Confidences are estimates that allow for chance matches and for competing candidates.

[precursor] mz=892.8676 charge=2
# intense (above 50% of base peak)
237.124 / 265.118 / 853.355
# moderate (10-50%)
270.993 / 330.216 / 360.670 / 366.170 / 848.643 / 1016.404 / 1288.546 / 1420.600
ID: TYTMGTNYSGSDGDSTK
Confidence: very likely, 90%
Not ruled out: none
Chemical formula: C72H109N19O32S
Error: -0.0 ppm
Order not shown by the fragments: T1-Y2, G5-N7, S9-K17
Peak identities: 237.12 [a2], 853.36 [y9], 265.12 [b2], 1288.55 [y13], 366.17 [b3], 1016.40 [y10]

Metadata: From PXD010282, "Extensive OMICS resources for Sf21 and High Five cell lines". Species listed for the study: Spodoptera frugiperda and Trichoplusia ni. Conditions of this sample: strain: High Five; material: cells; extract: tryptic peptides, high pH reversed-phase prefractionated; method: MaxQuant Andromeda peak list, HCD FTMS. Protein digestion was performed with trypsin. Processing: isotope clusters collapsed and converted to charge 1; other peaks left as measured.